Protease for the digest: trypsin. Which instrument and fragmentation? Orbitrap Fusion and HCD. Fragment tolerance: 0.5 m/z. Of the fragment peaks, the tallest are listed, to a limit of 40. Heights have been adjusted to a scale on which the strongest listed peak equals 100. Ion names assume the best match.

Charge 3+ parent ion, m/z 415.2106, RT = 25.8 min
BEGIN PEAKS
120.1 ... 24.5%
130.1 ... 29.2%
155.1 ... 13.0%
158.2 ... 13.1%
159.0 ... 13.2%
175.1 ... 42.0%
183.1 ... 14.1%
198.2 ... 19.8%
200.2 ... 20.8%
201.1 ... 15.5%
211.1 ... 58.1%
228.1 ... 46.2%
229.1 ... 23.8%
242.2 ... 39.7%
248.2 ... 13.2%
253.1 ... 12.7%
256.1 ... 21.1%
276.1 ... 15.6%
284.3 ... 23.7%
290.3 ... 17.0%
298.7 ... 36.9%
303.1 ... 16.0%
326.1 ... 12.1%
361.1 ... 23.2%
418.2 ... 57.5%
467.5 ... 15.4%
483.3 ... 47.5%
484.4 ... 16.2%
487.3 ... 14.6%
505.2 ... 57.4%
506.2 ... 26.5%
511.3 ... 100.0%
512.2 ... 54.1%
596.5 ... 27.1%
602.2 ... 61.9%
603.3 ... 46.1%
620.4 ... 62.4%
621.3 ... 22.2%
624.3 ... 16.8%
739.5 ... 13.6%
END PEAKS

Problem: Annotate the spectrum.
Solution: immonium W (159.0), y(1) (175.1), a(2) (200.2), b(2)-NH3 (211.1), b(2) (228.1), y(5)(2+) (253.1), b(4)(2+) (256.1), y(3) (361.1), y(4) (418.2), y(5) (505.2), y(5) M+1 (506.2), b(4) (511.3), y(6) (620.4), y(6) M+1 (621.3), b(5) (624.3), b(6) (739.5)

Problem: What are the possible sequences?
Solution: ARPWIDSGGER (99%)

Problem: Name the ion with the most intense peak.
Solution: For m/z 511.3, the assignment is b(4): the first 4 residues (ARPW), charge 1+.

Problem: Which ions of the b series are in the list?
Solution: b2, b4, b5 and b6.